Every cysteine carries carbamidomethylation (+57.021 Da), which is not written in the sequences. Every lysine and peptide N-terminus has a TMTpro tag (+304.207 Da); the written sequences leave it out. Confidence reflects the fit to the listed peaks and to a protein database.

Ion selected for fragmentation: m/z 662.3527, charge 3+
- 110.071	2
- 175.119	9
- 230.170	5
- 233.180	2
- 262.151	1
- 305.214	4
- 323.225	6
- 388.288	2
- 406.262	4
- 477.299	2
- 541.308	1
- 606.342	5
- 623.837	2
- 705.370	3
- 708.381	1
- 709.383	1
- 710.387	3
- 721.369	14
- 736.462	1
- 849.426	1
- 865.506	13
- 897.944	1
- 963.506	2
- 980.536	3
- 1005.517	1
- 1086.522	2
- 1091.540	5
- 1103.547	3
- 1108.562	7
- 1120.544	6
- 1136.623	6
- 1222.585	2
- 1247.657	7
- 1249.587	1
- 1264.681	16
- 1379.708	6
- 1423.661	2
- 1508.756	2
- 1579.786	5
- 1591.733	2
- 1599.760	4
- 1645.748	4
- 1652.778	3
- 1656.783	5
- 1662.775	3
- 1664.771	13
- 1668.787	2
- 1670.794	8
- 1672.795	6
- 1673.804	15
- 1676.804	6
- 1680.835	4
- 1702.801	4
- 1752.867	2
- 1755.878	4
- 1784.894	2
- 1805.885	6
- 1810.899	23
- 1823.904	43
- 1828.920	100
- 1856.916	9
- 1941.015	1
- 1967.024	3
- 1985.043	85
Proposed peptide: TAEDQGVDEKER
Assignment confidence: firm
Molecular formula: C70[13C]14H139N19[15N]4O31 | Precursor mass error: +0.2 ppm | Matched intensity: 38% | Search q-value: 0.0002 | Precursor neutral mass: 1984.036 Da | Order not fixed by the main ion series: G6-V7, K10-E11
Identified fragments: 175.119 -> y1 | 305.214 -> tag ion | 406.262 -> b1 | 477.299 -> b2 | 606.342 -> b3 | 623.837 -> y8-H2O^2+ | 721.369 -> b4 | 736.462 -> y3 | 849.426 -> b5 | 865.506 -> y4 | 963.506 -> y5-NH3 | 980.536 -> y5 | 1005.517 -> b7 | 1120.544 -> b8 | 1136.623 -> y7 | 1247.657 -> y8-NH3 | 1249.587 -> b9 | 1264.681 -> y8 | 1379.708 -> y9 | 1508.756 -> y10 | 1579.786 -> y11 | 1985.043 -> prec

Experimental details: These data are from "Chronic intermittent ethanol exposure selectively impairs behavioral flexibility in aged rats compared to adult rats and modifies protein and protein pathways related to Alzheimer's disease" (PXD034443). The sample is from Rattus norvegicus. Experimental condition: material: hippocampus; time: young adult (8 weeks old at start); tmt mix: ethanol gavage and water gavage rats; fraction: 8. The digestion used trypsin. The peptides were measured on Q Exactive HF.